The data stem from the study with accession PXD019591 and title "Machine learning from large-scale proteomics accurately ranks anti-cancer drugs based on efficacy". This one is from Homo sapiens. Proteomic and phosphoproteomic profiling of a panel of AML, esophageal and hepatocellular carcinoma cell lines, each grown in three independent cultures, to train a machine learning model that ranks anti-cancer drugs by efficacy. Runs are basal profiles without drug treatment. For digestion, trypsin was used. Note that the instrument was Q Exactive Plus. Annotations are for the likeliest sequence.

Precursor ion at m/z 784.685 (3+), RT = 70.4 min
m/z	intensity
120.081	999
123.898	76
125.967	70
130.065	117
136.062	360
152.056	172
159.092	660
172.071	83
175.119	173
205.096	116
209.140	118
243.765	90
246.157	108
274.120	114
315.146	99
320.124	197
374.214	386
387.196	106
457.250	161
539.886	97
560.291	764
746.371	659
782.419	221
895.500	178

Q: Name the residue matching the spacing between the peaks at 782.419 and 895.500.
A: Here the gap is 113.081, a match for leucine or isoleucine (L/I) with its residue mass of 113.084.

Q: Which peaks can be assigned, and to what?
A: y1 +R 175.119, y2 +A 246.157, y3 +Q 374.214, y4 +W 560.291, y5 +W 746.371, b2 +FG 205.096, b3 +D 320.124, b7 782.419, b8 +I 895.500, internal WQ 315.146, Imm-F 120.081, Imm-W 159.092

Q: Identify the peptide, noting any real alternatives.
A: FGDILHVINAS[Phospho]DDEWWQAR
ID confidence: secure
Other contenders: none in contention

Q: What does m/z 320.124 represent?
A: m/z 320.124 is b3: the first 3 residues (FGD), charge 1+.